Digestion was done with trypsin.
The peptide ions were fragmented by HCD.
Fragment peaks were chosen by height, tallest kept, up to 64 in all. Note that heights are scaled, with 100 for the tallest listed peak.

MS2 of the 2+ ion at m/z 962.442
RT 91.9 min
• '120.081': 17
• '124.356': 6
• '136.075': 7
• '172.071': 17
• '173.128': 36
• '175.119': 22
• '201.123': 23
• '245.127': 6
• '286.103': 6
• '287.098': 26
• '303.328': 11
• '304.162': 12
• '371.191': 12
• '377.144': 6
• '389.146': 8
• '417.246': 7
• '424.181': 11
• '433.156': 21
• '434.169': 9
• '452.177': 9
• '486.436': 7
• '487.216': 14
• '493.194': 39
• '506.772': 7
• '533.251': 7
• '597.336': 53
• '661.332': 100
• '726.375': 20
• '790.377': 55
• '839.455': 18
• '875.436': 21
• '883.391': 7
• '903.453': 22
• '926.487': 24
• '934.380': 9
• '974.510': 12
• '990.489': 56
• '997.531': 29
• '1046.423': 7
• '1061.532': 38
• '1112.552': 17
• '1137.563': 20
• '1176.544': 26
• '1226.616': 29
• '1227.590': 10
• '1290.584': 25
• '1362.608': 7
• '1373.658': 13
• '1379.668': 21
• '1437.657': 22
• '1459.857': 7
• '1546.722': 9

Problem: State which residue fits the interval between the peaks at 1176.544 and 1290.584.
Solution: The difference is 114.040, which corresponds to asparagine (N), residue mass 114.043.

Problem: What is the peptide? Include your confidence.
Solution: SLNGDFNDASIEPM(ox)LER
Confidence: 98%

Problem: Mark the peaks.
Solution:
mz,ion
661.332,y5
990.489,y8
790.377,y6
597.336,y5-CH4SO
1061.532,y9
173.128,a2
997.531,y9-CH4SO
1176.544,y10
287.098,internal-NGD
1290.584,y11
926.487,y8-CH4SO
201.123,b2
1437.657,y12
175.119,y1
903.453,y7
726.375,y6-CH4SO
839.455,y7-CH4SO
172.071,internal-NG
1112.552,y10-CH4SO
120.081,immonium F
487.216,b5
1373.658,y12-CH4SO
304.162,y2
434.169,internal-NGDF
934.380,b9
417.246,y3
377.144,internal-DFN